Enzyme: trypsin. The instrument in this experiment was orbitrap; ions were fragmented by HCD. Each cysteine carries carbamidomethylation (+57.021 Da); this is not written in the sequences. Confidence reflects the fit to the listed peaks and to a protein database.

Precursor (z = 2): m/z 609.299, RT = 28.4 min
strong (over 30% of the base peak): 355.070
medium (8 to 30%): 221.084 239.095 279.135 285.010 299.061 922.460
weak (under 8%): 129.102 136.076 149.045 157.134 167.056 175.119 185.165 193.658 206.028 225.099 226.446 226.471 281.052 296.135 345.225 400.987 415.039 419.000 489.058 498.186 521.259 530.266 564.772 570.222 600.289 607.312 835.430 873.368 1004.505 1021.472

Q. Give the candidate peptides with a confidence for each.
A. {"ASHSDIFDGIR": "near certain, 99%"}

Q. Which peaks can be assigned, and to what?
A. 175.12 is y(1), 345.23 is y(3), 607.31 is y(5), 835.43 is y(7), 922.46 is y(8), 530.27 is y(9)(2+), 296.14 is b(3), 498.19 is b(5), 873.37 is b(8), 521.26 is y(9)-H2O(2+), 564.77 is y(10)-H2O(2+), 600.29 is prec-H2O(2+)

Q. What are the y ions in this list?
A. y1, y3, y5, y7, y8 and y9.

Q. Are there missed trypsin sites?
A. Missed cleavages: none.